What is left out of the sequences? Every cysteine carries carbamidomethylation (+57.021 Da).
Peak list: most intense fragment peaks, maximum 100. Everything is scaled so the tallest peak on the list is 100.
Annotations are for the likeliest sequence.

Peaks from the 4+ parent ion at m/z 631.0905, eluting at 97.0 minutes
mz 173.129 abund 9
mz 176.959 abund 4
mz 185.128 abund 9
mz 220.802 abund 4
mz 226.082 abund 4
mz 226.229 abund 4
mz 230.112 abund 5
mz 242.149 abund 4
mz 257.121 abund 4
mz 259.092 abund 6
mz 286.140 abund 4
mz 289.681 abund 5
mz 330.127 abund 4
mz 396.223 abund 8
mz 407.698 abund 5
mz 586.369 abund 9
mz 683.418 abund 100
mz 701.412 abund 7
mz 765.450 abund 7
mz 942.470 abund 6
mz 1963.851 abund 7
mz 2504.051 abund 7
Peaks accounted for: 586.369: y5 | 683.418: y6 | 185.128: b2 | 942.470: b9 | 765.450: y7-17 | 396.223: b4-18 | 230.112: int TQ | 242.149: int LQ | 257.121: int QQ | 259.092: int EE | 330.127: int EEA
Putative peptide: ALTQQANQSIEEALQNVPGLQIR, probability 60% or other, probability 40%
Neutral mass: 2520.333 Da

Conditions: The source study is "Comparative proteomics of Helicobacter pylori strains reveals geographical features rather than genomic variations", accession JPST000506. Sample conditions: organism: Helicobacter pylori. Peptides were produced with trypsin as the protease.